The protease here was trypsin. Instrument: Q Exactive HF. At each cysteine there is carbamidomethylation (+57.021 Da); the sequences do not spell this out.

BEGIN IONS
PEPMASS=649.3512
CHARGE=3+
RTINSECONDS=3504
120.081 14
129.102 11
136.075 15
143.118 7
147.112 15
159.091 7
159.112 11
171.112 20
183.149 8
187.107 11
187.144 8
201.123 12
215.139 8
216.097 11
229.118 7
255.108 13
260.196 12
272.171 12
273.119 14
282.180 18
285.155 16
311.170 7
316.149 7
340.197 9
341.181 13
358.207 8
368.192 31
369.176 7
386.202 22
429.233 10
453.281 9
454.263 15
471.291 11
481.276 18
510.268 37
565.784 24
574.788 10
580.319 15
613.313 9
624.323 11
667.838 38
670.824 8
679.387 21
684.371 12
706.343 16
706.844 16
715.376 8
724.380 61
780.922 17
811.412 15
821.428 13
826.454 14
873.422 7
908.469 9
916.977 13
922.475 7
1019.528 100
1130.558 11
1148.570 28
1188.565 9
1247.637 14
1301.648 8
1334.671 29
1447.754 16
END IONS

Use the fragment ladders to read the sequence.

A precursor at m/z 649.3512 with charge 3+ means a neutral mass of 1945.032 Da.

Series: y; read from: C-terminus; start: water plus a proton (19.018):
y1 147.112: +128.094 = K
y2 260.196: +113.084 = L/I
y ion 684.371: +424.175 = residues left unassigned
y ion 821.428: +137.057 = H
y ion 922.475: +101.047 = T
y ion 1019.528: +97.053 = P
y ion 1148.570: +129.042 = E
y ion 1247.637: +99.067 = V
y ion 1334.671: +87.034 = S
y ion 1447.754: +113.083 = L/I
Remaining mass between the last y ion and MH+: 498.29 = residues left unassigned

b ions: N-terminus first, starting mass one proton (1.007):
b2 171.112: +170.105 = possibly A + V, or G + L/I (order not shown)
b3 285.155: +114.043 = N
b4 386.202: +101.047 = T

The complement of y 1447.754 lies 113.09 from b 386.202: L/I

Result: [gap 170.105]NTLLSVEPTH[gap 424.175]LK, incomplete where a mass is shown. Each L may be isoleucine.

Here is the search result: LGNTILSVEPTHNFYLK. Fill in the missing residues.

170.105: LG, 170.106 by calculation
424.175: NFY, 424.175 by calculation
Peptide mass: 1945.031 Da (calculated).

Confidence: very strong, 99%
Identified fragments: {"y1": 147.112, "y2": 260.196, "y5": 684.371, "y6": 821.428, "y7": 922.475, "y8": 1019.528, "y8(2+)": 510.268, "y9": 1148.570, "y9(2+)": 574.788, "y10": 1247.637, "y10(2+)": 624.323, "y11": 1334.671, "y11(2+)": 667.838, "y12": 1447.754, "y12(2+)": 724.380, "y13(2+)": 780.922, "y16(2+)": 916.977, "b2": 171.112, "b3": 285.155, "b4": 386.202, "y1-H2O": 129.102, "y9-H2O": 1130.558, "y9-H2O(2+)": 565.784, "y12-H2O(2+)": 715.376, "y16-NH3(2+)": 908.469, "b4-H2O": 368.192, "b4-NH3": 369.176, "b5-H2O": 481.276, "a2": 143.118, "a4": 358.207, "SV-CO internal": 159.112, "SV internal": 187.107, "TI-CO internal": 187.144, "LS internal": 201.123, "TI internal": 215.139, "NT internal": 216.097, "VE internal": 229.118, "GNT-H2O internal": 255.108, "GNT internal": 273.119, "SVE internal": 316.149, "LSVE internal": 429.233, "imm(F)": 120.081, "imm(Y)": 136.075}